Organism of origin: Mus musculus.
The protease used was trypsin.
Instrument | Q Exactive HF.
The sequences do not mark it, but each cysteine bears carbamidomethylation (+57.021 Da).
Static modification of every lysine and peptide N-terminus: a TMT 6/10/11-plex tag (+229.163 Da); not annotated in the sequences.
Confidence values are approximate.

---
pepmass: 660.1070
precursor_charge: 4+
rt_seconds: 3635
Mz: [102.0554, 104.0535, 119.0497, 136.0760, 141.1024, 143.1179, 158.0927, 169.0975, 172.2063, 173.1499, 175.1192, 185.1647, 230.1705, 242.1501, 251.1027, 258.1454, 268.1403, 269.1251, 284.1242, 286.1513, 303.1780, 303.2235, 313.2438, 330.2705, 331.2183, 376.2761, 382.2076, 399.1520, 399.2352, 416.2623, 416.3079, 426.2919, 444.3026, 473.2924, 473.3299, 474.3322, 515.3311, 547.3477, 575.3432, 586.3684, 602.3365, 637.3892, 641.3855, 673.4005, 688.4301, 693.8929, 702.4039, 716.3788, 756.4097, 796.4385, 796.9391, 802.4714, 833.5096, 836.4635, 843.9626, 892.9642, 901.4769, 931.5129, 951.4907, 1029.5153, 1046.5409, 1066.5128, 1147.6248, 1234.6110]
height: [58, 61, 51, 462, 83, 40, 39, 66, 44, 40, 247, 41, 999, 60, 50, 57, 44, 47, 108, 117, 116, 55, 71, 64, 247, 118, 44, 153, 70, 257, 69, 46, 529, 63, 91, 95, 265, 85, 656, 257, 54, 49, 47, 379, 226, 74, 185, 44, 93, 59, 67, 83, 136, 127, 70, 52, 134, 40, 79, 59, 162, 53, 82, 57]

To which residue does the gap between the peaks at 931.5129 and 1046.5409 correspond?
The observed gap, 115.0280, agrees with the residue mass of aspartate (D), 115.0269.

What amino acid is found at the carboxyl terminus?
Arginine [R].

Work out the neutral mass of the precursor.
A neutral mass of 2636.399 Da follows from (m/z − 1.00728) × 4.

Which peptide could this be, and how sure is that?
TLMLNEDKPADDYSAVLQR (prob. 99%)

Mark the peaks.
102.0554: E immonium
104.0535: M immonium
136.0760: Y immonium
141.1024: int. PA-CO
158.0927: y1-NH3
169.0975: int. PA
175.1192: y1
230.1705: intact tag
242.1501: int. LQ
251.1027: int. YS
258.1454: int. SAV
284.1242: int. PAD
286.1513: y2-NH3
303.1780: y2
303.2235: a1
331.2183: b1
399.1520: int. PADD
399.2352: y3-NH3
416.2623: y3
416.3079: a2
426.2919: b2-H2O
444.3026: b2
473.2924: int. DK
515.3311: y4
547.3477: a3
575.3432: b3
586.3684: y5
602.3365: int. EDK
641.3855: int. DKPA
673.4005: y6
688.4301: b4
693.8929: b8-NH3 2+
702.4039: b8 2+
716.3788: int. NEDK
796.4385: y12 2+
796.9391: y12 2+ iso1
802.4714: b5
836.4635: y7
843.9626: b11 2+
892.9642: b12-NH3 2+
901.4769: b12 2+
931.5129: b6
951.4907: y8
1029.5153: b7-NH3
1046.5409: b7
1066.5128: y9
1234.6110: y11

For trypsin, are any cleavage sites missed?
No, none.